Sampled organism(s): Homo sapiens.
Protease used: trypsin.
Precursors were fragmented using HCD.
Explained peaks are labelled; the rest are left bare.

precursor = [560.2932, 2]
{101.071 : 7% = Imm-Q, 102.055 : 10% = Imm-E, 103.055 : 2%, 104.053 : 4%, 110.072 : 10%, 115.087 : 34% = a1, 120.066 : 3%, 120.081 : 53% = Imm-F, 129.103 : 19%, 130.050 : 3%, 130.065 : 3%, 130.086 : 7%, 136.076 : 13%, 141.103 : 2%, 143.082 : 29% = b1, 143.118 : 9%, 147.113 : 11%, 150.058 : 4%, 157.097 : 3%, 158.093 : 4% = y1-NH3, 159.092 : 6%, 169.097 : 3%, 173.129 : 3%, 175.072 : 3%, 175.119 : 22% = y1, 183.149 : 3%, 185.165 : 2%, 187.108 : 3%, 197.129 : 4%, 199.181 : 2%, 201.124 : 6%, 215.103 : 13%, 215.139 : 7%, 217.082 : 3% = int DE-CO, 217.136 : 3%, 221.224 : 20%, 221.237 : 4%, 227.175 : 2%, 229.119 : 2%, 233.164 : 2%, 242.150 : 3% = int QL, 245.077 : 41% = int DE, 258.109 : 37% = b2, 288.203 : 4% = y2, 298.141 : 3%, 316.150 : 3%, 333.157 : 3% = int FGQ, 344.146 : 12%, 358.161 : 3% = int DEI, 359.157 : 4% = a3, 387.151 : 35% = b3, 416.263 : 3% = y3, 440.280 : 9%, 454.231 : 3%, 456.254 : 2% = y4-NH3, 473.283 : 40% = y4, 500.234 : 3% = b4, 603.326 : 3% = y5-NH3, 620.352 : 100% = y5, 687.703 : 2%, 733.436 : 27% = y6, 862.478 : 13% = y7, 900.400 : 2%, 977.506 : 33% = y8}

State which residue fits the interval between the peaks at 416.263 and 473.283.
Observed difference: 57.020. Matching residue: glycine (G). Residue mass: 57.021.

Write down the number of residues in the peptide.
9 residues long.

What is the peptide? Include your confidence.
[Carbamyl]-VDEIFGQLR, very strong, 99%

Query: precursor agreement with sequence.
The expected m/z is 560.2933, making the error -0.2 ppm.

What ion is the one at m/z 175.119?
You are looking at y1 at m/z 175.119, which corresponds to the last residue (R), charge 1+.

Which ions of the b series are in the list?
b1, b2, b3 and b4.